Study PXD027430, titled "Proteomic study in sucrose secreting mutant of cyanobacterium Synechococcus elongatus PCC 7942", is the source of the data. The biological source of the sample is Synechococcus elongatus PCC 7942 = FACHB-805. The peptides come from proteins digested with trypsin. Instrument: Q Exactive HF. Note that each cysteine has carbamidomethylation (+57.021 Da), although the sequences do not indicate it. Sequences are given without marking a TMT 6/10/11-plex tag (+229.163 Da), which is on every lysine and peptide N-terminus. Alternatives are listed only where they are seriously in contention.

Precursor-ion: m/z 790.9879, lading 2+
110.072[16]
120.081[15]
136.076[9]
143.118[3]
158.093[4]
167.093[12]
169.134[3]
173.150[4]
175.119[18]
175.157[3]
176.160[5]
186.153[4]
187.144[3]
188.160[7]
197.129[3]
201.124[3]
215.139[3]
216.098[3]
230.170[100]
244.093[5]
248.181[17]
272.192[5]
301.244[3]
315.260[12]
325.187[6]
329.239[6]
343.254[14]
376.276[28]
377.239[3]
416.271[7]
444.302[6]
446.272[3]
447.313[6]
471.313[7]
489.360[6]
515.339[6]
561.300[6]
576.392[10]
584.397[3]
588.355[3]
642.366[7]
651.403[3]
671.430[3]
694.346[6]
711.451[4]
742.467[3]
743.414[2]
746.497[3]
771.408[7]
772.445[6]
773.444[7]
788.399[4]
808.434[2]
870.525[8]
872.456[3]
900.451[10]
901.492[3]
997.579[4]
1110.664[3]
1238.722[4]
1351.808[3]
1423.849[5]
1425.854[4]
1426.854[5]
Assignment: LQLSAQPVQVLR (almost certain, 99%)
Modifications: only the fixed ones
Chemical formula: C68[13C]4H126N19[15N]O19
Monoisotopic mass: 1579.9613 Da
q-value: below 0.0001
Precursor neutral mass: 1579.961 Da
Ions assigned: 158.093 = y1-17 | 175.119 = y1 | 230.170 = intact tag | 315.260 = a1 | 343.254 = b1 | 471.313 = b2 | 584.397 = b3 | 671.430 = b4 | 711.451 = y6 | 742.467 = b5 | 870.525 = b6 | 997.579 = y9 | 1110.664 = y10 | 1238.722 = y11